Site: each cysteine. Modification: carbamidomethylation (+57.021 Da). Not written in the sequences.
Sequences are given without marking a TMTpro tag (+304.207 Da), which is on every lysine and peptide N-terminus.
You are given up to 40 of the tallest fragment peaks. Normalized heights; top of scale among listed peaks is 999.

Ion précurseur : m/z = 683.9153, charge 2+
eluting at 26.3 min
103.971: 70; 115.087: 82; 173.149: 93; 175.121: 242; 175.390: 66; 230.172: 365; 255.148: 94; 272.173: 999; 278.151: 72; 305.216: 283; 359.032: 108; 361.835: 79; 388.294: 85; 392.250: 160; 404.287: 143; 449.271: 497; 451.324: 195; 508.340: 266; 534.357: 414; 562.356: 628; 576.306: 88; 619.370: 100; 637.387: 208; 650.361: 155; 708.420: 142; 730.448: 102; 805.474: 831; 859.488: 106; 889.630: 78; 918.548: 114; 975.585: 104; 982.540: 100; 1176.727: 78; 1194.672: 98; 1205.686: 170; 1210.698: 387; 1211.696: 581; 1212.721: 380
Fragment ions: 305.216 tag ion | 392.250 b_1+ | 449.271 b_2+ | 451.324 y_1+ | 508.340 y_2+ | 534.357 a_3+ | 562.356 b_3+ | 619.370 y_3-H2O+ | 637.387 y_3+ | 708.420 y_4+ | 730.448 b_5+ | 805.474 y_5+ | 859.488 b_6+ | 918.548 y_6+ | 975.585 y_7+
Best hit: SGLPAEGK
Posterior probability: 0.99
Formula: C48[13C]14H105N11[15N]4O18
Monoisotopic mass: 1365.8113 Da
Precursor error: +3.5 ppm
Explained intensity: 47%
Backbone bonds with an ion: 7 of 7
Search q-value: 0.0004
Taxon: Mus musculus
Neutral mass: 1365.816 Da

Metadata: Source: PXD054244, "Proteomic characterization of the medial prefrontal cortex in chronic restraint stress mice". Sample source (organism): Mus musculus. Protease: trypsin. The peptides were measured on Orbitrap Fusion Lumos.